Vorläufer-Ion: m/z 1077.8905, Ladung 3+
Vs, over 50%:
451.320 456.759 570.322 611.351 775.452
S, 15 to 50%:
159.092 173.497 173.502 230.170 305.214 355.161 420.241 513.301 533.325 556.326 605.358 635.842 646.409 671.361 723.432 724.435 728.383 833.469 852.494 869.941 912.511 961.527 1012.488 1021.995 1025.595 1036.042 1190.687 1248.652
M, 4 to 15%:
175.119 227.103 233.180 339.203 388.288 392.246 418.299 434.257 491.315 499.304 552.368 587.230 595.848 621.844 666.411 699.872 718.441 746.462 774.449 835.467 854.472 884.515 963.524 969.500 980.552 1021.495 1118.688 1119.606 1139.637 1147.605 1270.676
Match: [TMTpro]-DIIEHLNMAGGPADTSDPLQQIC[Carbamidomethyl]K[TMTpro]
Match confidence: 99%
PTMs: a TMTpro tag on the N-terminus, carbamidomethylation on C23 and a TMTpro tag on K24; Calculated mass: 3230.6561 Da; Error: -2.0 ppm; Matched intensity: 64%; Bond coverage: 18 of 23; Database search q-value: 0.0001; Protein match: Nuclear pore glycoprotein p62 (Nup62, P17955); Protein positions: 456-479; Organism: Rattus norvegicus; Observed mass: 3230.650 Da
Ion assignments:
b7^2 570.322
b5^2 456.759
y2 611.351
b4 775.452
y1 451.320
y3 724.435
y7 1190.687
b3 646.409
y4 852.494
b6^2 513.301
b5 912.511
b1 420.241
b8^2 635.842
tag ion 305.214
b2 533.325
b9^2 671.361
b11^2 728.383
b6 1025.595
b14^2 869.941
b17-18^2 1012.488
b17^2+i 1021.995
y5 980.552
a1 392.246
b7 1139.637
b8 1270.676
y7^2 595.848
b17^2 1021.495
b10^2 699.872
int(PLQ) 339.203
y5-17 963.524
y4-17 835.467
int(PADTSD) 587.230
a5 884.515

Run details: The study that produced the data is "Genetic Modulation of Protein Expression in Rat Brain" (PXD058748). The sample originates from Rattus norvegicus. Conditions of this sample: material: whole brain. The protease here was trypsin. Fragmentation was carried out by HCD, with Orbitrap Fusion as the instrument.